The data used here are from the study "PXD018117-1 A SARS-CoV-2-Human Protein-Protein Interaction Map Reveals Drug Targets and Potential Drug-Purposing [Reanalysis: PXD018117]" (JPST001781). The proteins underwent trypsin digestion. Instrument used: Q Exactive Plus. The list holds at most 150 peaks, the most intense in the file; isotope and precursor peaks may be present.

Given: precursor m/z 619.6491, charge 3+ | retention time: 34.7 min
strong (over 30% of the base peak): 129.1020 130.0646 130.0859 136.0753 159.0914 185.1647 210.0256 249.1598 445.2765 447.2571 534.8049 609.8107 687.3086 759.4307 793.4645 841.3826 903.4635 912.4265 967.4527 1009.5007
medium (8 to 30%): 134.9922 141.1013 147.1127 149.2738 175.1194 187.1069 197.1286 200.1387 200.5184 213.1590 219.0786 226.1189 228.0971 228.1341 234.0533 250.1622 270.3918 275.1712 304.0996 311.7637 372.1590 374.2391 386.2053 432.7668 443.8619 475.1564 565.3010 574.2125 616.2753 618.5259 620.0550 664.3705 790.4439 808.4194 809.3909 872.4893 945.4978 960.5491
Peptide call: VLDC(+57.02)GAAPGAWSQVAVQK
How sure: 0.99
PTMs: carbamidomethylation on C4
Elemental formula: C81H129N23O25S
Monoisotopic mass: 1855.9251 Da
Error: +0.2 ppm
Cleavages seen: 10 of 17
Measured neutral mass: 1855.925 Da
Stretches of unproven order: V1-L2, D3-A6, P8-G9, S12-V14
Peak assignments:
mz,ion
129.1020,y1-H2O
130.0859,y1-NH3
147.1127,y1
159.0914,imm W
185.1647,a2
213.1590,b2
226.1189,internal APG
275.1712,y2
374.2391,y3
386.2053,internal SQVA
445.2765,y4
616.2753,b6
687.3086,b7
759.4307,y7
841.3826,b9
912.4265,b10